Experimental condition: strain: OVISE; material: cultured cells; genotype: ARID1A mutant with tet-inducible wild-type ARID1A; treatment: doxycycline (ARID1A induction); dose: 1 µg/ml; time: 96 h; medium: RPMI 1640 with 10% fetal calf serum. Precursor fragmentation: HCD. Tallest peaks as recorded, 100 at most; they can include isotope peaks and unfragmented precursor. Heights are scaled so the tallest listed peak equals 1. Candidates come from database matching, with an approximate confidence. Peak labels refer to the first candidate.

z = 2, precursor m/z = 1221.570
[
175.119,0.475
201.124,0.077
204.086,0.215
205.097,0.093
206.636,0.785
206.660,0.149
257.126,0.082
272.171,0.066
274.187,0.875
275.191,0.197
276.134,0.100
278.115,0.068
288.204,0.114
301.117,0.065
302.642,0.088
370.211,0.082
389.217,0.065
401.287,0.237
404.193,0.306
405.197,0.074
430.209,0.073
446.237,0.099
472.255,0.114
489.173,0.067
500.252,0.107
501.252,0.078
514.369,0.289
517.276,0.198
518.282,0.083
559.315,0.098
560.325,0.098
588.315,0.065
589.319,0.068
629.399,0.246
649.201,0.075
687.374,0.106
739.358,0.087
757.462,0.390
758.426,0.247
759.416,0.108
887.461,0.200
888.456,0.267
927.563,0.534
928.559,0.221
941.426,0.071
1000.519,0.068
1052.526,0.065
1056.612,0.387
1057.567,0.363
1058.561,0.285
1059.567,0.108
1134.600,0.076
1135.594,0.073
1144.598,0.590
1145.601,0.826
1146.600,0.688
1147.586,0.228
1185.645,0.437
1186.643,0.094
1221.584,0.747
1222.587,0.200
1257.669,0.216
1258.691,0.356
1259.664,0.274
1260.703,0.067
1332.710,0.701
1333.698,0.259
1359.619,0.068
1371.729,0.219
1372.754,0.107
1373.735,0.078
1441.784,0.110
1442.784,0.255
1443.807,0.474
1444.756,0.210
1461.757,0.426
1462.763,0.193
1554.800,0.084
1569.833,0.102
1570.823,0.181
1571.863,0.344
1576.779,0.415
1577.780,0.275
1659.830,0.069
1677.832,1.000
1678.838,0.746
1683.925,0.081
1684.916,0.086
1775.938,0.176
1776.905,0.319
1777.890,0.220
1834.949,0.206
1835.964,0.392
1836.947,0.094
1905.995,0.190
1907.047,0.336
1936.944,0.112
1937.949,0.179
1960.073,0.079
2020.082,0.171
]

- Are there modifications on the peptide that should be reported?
  Yes. Present: carbamidomethylation on C6.

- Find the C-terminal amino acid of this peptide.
  Arginine [R].

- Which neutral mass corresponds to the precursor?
  Neutral mass = 2 × (m/z − 1.00728) = 2441.125 Da.

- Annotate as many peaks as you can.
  [(175.119, "y1 +R"), (288.204, "y2 +L"), (401.287, "y3 +I"), (514.369, "y4 +I"), (629.399, "y5 +D"), (757.462, "y6 +Q"), (927.563, "y8 +GI"), (1056.612, "y9 +E"), (1185.645, "y10 +E"), (1332.710, "y11 +F"), (1461.757, "y12 +E"), (1576.779, "y13 +D"), (1677.832, "y14 +T"), (1776.905, "y15 +V"), (1936.944, "y16 +C(cam)"), (278.115, "b2 +YN"), (1444.756, "y12-NH3"), (1659.830, "y14-H2O"), (489.173, "b5-NH3"), (649.201, "b6-NH3"), (928.559, "y8 isotope"), (1186.643, "y10 isotope"), (1462.763, "y12 isotope"), (1577.780, "y13 isotope"), (1678.838, "y14 isotope"), (1937.949, "y16 isotope")]

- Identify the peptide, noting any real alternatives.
  YNGGNC(cam)VTDEFEEGIQDIILR
Confidence: 0.99
Could also be: nothing close

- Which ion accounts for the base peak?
  Ion: y14. m/z: 1677.832. Corresponds to the last 14 residues (TDEFEEGIQDIILR), charge 1+.

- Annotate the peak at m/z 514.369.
  The peak at m/z 514.369 belongs to y4, i.e. the last 4 residues (IILR), charge 1+.

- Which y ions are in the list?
  y1, y2, y3, y4, y5, y6, y8, y9, y10, y11, y12, y13, y14, y15 and y16.